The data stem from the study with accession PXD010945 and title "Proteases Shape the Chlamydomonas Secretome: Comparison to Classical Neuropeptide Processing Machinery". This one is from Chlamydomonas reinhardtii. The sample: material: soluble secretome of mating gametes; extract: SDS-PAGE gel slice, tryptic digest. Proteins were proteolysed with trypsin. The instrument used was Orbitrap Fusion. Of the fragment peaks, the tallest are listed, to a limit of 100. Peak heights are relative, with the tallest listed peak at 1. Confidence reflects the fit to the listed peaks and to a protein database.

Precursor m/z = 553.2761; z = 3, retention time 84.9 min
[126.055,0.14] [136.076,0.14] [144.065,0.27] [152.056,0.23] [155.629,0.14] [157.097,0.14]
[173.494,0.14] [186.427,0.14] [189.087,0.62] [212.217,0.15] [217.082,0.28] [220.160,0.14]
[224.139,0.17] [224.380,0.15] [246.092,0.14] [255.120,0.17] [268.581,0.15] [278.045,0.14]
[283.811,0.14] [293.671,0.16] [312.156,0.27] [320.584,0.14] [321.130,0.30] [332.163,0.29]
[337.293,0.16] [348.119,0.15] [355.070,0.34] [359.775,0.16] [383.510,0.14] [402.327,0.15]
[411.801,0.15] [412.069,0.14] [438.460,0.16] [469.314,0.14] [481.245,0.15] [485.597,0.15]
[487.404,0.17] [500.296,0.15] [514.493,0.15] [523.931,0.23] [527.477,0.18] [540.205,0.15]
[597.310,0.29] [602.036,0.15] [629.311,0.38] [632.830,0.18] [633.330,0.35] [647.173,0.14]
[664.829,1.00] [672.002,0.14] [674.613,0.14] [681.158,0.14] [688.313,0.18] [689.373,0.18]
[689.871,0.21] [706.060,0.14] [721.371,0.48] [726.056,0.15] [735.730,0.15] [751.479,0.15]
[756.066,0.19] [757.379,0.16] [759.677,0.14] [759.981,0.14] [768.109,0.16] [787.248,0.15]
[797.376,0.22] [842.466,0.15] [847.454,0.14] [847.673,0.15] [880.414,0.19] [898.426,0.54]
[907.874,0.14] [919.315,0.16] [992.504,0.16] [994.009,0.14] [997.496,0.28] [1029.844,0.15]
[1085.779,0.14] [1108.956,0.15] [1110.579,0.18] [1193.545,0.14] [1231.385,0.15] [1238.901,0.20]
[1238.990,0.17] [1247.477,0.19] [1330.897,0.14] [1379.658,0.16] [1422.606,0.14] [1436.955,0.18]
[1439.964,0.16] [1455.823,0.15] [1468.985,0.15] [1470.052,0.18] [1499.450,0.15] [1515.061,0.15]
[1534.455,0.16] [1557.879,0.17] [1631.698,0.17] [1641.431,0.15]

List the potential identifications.
DTLAM(ox)LVTYTDRDK
Reliability: very high, 99%

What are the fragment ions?
136.076,imm. Y
189.087,a(2)
217.082,b(2)
312.156,b(3)-H2O
332.163,internal LAM(ox)
597.310,y(10)-CH4SO(2+)
629.311,y(10)(2+)
632.830,y(11)-CH4SO(2+)
664.829,y(11)(2+)
689.373,y(12)-CH4SO(2+)
689.871,y(12)-CH4SO(2+) M+1
721.371,y(12)(2+)
797.376,y(6)
880.414,y(7)-H2O
898.426,y(7)
997.496,y(8)
1110.579,y(9)
1379.658,b(12)-NH3

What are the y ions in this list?
y6, y7, y8, y9, y10, y11 and y12.

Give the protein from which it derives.
Uncharacterized protein (CHLRE_12g522450v5, A8J5T5), residues 714 to 727.

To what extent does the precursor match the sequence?
Compared with the calculated m/z (553.2749), the error amounts to +2.2 ppm.

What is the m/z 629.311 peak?
Ion y(10)(2+) is the peak at m/z 629.311: the last 10 residues (MLVTYTDRDK), charge 2+.